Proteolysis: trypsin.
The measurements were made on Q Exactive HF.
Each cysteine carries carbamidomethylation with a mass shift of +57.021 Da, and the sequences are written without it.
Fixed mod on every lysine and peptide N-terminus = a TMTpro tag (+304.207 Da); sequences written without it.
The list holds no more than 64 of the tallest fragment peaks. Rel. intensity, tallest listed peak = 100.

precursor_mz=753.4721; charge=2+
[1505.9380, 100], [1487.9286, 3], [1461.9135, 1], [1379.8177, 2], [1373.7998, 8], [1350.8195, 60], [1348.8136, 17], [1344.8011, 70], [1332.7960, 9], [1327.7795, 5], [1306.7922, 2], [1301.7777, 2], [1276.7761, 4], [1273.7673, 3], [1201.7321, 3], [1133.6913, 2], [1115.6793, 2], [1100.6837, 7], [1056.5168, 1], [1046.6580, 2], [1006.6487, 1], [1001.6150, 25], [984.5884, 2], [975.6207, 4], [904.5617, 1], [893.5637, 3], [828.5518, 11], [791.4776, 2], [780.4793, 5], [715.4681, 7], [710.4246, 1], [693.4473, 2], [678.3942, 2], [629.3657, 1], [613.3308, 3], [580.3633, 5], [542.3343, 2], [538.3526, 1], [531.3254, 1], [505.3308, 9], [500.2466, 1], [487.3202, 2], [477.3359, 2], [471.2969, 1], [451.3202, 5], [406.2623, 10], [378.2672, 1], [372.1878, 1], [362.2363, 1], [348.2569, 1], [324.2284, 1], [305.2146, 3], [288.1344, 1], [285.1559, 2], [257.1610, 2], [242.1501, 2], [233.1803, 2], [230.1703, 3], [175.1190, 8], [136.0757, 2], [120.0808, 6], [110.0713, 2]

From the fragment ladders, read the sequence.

The precursor's neutral mass is 1504.930 Da, given m/z 753.4721 and charge 2+.

y-ion ladder, read starting at the C-terminus, from H2O plus a proton (19.018):
y1 175.1190: +156.1012 = R
y 531.3254: +356.2064 = residues left unassigned
y 678.3942: +147.0688 = F
y 791.4776: +113.0834 = L/I
y 904.5617: +113.0841 = L/I
y 1001.6150: +97.0533 = P
y 1100.6837: +99.0687 = V
Remaining mass between the last y ion and MH+: 405.25 = T with the terminal +304.21

b-ion ladder, read starting at the N-terminus, from a single proton (1.007):
b1 406.2623: +405.2550 = T with the terminal +304.21
b2 505.3308: +99.0685 = V
b4 715.4681: +210.1373 = a gap (could be L/I + P, in either order)
b5 828.5518: +113.0837 = L/I
b6 975.6207: +147.0689 = F
b7 1046.6580: +71.0373 = A
b8 1133.6913: +87.0333 = S
Step from the final b ion to the whole peptide (MH+ - H2O): 354.24 = residues left unassigned

From b 1133.6913, y 175.1190 and the neutral mass: 198.13 = a mass that would fit V + V

Partial sequence: TVPLLFAS{198.13}R. Each L may be isoleucine.

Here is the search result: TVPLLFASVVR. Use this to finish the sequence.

198.13 = VV (calculated 198.137)
Calculated mass 1504.930 Da; observed 1504.930 Da.

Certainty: secure, 99%
Fragment annotation: 120.08 is imm F, 175.12 is y1, 257.16 is y2-17, 305.21 is tag ion, 324.23 is int PLL, 378.27 is a1, 406.26 is b1, 471.30 is int PLLF, 477.34 is a2, 487.32 is b2-18, 505.33 is b2, 531.33 is y5, 542.33 is y10-17^2+, 629.37 is int PLLFAS, 678.39 is y6, 715.47 is b4, 791.48 is y7, 828.55 is b5, 904.56 is y8, 975.62 is b6, 984.59 is y9-17, 1001.62 is y9, 1046.66 is b7, 1100.68 is y10, 1115.68 is b8-18, 1133.69 is b8, 1505.94 is parent